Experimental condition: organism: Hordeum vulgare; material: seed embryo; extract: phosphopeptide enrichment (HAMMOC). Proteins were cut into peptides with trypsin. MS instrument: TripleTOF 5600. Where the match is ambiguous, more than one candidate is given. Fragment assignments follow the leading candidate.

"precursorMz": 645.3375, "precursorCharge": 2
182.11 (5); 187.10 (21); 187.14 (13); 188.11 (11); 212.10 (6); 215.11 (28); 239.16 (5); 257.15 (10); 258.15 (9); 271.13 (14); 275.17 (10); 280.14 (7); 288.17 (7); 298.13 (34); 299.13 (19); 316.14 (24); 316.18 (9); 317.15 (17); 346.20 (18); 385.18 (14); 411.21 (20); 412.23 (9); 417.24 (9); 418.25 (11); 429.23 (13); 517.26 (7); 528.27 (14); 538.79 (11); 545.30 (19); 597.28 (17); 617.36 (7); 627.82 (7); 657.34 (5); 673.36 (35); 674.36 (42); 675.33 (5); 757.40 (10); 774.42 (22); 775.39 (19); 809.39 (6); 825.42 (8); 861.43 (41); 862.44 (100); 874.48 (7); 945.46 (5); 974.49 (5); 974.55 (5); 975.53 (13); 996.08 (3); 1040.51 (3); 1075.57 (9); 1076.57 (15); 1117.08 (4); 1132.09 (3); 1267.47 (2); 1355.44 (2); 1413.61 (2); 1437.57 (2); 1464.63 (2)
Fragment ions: 861.43 -> y(9), 673.36 -> y(7), 298.13 -> b(3)-H2O, 316.14 -> b(3), 774.42 -> y(8), 187.10 -> a(2), 545.30 -> y(5), 346.20 -> y(3), 528.27 -> y(5)-NH3, 429.23 -> b(4), 275.17 -> y(2), 417.24 -> y(4), 258.15 -> y(2)-NH3, 1075.57 -> y(11)
Sequence: DVTLSTGAQAAQK
How sure: very strong, 99%
Modifications: none
Formula: C53H92N16O21
Intensity explained: 35%
Backbone bonds with an ion: 9 of 12